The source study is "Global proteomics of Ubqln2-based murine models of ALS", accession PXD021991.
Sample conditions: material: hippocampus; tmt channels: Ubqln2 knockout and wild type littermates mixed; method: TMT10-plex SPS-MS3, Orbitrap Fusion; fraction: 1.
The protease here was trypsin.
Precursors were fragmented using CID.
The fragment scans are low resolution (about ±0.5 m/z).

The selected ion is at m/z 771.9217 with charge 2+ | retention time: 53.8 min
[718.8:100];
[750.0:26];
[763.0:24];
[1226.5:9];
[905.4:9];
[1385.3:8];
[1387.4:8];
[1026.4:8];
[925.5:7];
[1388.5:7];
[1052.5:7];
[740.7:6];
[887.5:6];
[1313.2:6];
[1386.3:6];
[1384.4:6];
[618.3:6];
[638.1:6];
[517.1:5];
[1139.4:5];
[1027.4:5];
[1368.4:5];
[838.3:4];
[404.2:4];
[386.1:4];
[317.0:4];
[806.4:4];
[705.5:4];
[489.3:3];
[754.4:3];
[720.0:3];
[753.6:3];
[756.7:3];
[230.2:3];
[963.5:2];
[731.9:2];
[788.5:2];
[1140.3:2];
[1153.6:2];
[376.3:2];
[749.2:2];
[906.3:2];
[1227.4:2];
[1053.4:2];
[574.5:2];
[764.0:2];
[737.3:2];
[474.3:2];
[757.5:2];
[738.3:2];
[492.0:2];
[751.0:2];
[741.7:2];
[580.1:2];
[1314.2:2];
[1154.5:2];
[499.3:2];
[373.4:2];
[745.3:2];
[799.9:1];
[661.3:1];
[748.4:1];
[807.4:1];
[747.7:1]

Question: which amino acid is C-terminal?
That is arginine (R).

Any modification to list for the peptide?
Yes. On the peptide: a TMT 6/10/11-plex tag on the N-terminus.

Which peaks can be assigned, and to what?
y6 638.1, y8 +TV 838.3, y9 +S 925.5, y10 +T 1026.4, y11 +L 1139.4, y12 +S 1226.5, b1 +(+229.16)-S 317.0, b2 +S 404.2, b3 +L 517.1, b4 +T 618.3, b6 +ST 806.4, b7 +V 905.4, b8 +F 1052.5, b9 +T 1153.6, b12 +TGG 1368.4, b2-18 386.1, b7-18 887.5, a3 489.3, precursor-18^2+ 763.0, b6 iso1 807.4, b7 iso1 906.3, y10 iso1 1027.4, b8 iso1 1053.4, y11 iso1 1140.3, b9 iso1 1154.5, y12 iso1 1227.4

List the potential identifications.
(+229.16)-SSLTSTVFTTGGR (99%)

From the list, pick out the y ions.
y6, y8, y9, y10, y11 and y12.